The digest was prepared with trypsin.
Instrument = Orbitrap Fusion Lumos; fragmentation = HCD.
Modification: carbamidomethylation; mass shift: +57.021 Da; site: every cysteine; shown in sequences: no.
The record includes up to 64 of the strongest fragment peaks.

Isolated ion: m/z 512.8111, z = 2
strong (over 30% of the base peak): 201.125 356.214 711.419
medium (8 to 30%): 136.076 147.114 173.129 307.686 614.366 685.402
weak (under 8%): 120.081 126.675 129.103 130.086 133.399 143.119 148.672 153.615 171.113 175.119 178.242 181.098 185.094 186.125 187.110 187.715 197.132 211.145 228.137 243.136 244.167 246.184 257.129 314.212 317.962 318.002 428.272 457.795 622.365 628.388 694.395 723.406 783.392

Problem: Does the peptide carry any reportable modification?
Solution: The answer is no.

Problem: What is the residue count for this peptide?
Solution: Number of residues: 9.

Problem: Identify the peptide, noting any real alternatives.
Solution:
#1 SLIPPLTQR | very strong

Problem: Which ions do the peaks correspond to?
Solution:
  175.12 y(1) +R
  614.37 y(5)
  307.69 y(5)++
  711.42 y(6) +P
  356.21 y(6)++
  201.13 b(2) +SL
  314.21 b(3) +I
  694.40 y(6)-NH3
  173.13 a(2)
  211.15 internal IP

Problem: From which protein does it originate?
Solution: CCR4-NOT transcription complex subunit let-711 (let-711, Q20937), residues 930 to 938.